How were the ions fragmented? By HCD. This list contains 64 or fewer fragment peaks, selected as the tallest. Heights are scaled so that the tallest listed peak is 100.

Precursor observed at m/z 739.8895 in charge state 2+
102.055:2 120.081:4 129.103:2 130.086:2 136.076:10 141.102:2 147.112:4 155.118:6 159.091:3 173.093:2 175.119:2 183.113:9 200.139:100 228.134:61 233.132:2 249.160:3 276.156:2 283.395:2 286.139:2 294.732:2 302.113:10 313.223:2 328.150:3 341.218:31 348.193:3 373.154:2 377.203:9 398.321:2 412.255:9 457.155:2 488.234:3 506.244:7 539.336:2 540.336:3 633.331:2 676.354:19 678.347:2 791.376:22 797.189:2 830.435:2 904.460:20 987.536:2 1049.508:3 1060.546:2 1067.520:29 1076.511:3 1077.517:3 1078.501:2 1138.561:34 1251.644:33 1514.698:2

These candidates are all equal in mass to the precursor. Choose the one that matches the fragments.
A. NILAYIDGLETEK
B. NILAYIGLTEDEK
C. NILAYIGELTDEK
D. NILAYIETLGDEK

Candidate A.

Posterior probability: 0.99
Peak identities: y1 (147.112), y2 (276.156), y3 (377.203), y4 (506.244), y6 (676.354), y7 (791.376), y8 (904.460), y9 (1067.520), y10 (1138.561), y11 (1251.644), b2 (228.134), b3 (341.218), b4 (412.255), y1-H2O (129.103), y1-NH3 (130.086), y4-H2O (488.234), y9-H2O (1049.508), a2 (200.139), a3 (313.223), internal IDG (286.139), internal LAY (348.193), imm. E (102.055), imm. Y (136.076)